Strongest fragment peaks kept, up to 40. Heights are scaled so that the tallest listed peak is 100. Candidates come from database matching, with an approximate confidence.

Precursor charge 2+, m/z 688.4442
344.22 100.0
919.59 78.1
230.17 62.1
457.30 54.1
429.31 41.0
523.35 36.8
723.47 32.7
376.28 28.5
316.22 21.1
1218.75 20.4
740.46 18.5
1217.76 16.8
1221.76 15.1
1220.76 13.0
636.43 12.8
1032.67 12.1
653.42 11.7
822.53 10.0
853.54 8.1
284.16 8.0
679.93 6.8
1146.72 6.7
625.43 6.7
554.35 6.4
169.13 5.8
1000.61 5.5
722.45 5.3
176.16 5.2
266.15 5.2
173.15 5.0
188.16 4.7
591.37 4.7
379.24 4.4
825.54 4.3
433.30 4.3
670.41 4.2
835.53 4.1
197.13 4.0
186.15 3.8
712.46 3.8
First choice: (+229.16)-NLPVSIFK(+229.16) [very strong, 99%]
Modifications: a TMT 6/10/11-plex tag on the N-terminus and a TMT 6/10/11-plex tag on K8
Calculated mass: 1374.8641 Da
Precursor mass error: +7.1 ppm
Source protein: Beta sliding clamp (Dhaf_0002, B8FXW7)
Protein's organism: Desulfitobacterium hafniense
Cleavage: one end was not made by the enzyme
Ions assigned:
y1 376.28
y2 523.35
y3 636.43
y4 723.47
y5 822.53
y6 919.59
y7 1032.67
b1 344.22
b2 457.30
b3 554.35
b4 653.42
b5 740.46
b6 853.54
b7 1000.61
b5-H2O 722.45
b6-H2O 835.53
a1 316.22
a2 429.31
a4 625.43
a5 712.46
a6 825.54
precursor-NH3++ 679.93
internal PV-CO 169.13
internal PV 197.13
internal PVS-H2O 266.15
internal PVS 284.16
cleaved tag 230.17

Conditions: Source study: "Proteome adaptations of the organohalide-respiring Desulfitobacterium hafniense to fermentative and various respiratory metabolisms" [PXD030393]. Taxonomy: Desulfitobacterium hafniense DCB-2. Sample details: strain: DCB-2; material: cells; extract: OFF-Gel peptide fraction; fraction: 12. Digestion: trypsin. The peptide ions were fragmented by HCD; the mass spectrometer was Orbitrap Fusion Lumos.